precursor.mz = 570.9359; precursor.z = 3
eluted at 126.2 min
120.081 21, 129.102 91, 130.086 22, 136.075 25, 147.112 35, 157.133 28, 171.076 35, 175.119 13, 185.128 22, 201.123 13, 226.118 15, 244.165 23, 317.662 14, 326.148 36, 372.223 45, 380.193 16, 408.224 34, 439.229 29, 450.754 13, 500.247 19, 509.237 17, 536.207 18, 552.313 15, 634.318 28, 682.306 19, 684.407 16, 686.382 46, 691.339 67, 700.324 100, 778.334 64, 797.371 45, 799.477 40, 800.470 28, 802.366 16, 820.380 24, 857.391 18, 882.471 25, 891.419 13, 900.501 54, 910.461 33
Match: IEHEGPDIEGPEGGFK (very high)
Elemental formula: C75H111N19O27 | Share of listed intensity explained: 37% | Bond coverage: 8 of 15 | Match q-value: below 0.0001 | Neutral mass: 1709.786 Da | Order taken from the database: I1-H3, G5-D7, P11-E12, G13-F15
Explained peaks:
m/z 147.11: y1
m/z 408.22: y4
m/z 634.32: y6
m/z 317.66: y6(2+)
m/z 691.34: y7
m/z 820.38: y8
m/z 380.19: b3
m/z 509.24: b4
m/z 778.33: b7
m/z 891.42: b8
m/z 129.10: y1-18
m/z 130.09: y1-17
m/z 802.37: y8-18
m/z 120.08: imm. F
Looks chimeric with: AELRDDPIISTHLTK, charge 3, m/z 570.31; its peaks: y6 686.38, b6 700.32, b7 797.37, b8 910.46

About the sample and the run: The analysed material came from Danio rerio. Digestion was done with trypsin. The experiment used Q Exactive as its mass spectrometer.